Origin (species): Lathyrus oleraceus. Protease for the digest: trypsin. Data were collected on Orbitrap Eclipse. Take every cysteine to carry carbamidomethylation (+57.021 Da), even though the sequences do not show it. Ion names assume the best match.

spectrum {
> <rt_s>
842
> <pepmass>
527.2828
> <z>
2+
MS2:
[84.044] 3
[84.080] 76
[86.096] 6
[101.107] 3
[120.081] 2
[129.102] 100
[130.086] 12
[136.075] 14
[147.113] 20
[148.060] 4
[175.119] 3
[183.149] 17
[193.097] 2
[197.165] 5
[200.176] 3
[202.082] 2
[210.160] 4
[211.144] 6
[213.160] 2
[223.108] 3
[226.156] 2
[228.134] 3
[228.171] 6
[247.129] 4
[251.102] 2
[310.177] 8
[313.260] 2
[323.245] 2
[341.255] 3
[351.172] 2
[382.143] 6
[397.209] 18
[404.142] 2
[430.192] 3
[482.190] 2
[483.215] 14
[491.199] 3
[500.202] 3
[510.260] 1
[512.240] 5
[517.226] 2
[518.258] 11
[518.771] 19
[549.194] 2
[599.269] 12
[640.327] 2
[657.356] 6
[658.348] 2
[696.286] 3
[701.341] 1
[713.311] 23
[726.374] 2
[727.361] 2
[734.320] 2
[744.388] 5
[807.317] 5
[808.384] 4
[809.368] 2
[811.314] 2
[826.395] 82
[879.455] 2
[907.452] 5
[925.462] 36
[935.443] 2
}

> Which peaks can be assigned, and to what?
129.102 y1-H2O, 826.395 y7, 84.080 imm K-NH3, 925.462 y8, 713.311 y6, 147.113 y1, 518.771 precursor-NH3^2, 397.209 y3, 136.075 imm Y, 130.086 y1-NH3, 599.269 y5, 310.177 y2, 228.171 b2, 86.096 imm L/I, 211.144 b2-NH3, 657.356 b6, 907.452 b8, 512.240 y4, 744.388 b7, 808.384 y7-H2O, 210.160 b2-H2O, 341.255 b3, 200.176 a2, 228.134 LN internal, 696.286 y6-NH3, 223.108 SY-CO internal, 101.107 a1, 430.192 LNSD internal, 879.455 a8, 323.245 b3-H2O, 809.368 y7-NH3, 404.142 NSDS internal, 726.374 b7-H2O, 313.260 a3, 251.102 SY internal, 727.361 b7-NH3, 640.327 b6-NH3, 202.082 NS internal, 213.160 VL internal

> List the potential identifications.
KVLNSDSYK [0.99]

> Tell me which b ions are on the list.
b2, b3, b6, b7 and b8.

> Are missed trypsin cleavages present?
Cleavage did not occur after K1; the total is 1.

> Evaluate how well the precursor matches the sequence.
Error +0.8 ppm vs. calculated m/z 527.2824.